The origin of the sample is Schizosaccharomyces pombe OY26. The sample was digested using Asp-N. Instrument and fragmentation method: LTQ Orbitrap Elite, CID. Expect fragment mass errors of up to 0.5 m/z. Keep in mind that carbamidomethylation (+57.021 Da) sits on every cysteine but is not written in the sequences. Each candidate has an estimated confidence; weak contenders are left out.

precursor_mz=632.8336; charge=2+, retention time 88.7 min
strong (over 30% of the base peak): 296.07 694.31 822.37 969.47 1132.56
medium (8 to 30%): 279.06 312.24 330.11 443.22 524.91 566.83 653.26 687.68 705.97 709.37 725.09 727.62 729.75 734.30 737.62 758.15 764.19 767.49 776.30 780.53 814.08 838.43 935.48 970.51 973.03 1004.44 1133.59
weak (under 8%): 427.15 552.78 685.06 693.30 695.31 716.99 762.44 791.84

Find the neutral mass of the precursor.
The m/z less the proton mass (1.00728), all multiplied by 2, is 1263.653 Da.

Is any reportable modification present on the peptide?
No modifications to list.

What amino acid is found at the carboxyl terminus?
Asparagine (N)

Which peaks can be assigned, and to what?
y2 (296.07); y3 (427.15); y6 (694.31); y7 (822.37); y8 (935.48); y9++ (524.91); b3 (330.11); b4 (443.22); b7 (767.49); b8 (838.43); b9 (969.47); b10 (1132.56); y2-NH3 (279.06); b3-H2O (312.24); y6 iso1 (695.31); b9 iso1 (970.51); b10 iso1 (1133.59)

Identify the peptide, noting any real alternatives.
DTLLKPVAMYN (99%)

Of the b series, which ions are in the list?
b3, b4, b7, b8, b9 and b10.

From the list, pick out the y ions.
y2, y3, y6, y7, y8 and y9.

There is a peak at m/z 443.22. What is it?
At m/z 443.22: b4, corresponding to the first 4 residues (DTLL), charge 1+.

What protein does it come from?
Glutamine synthetase (gln1, Q09179), residues 77 to 87.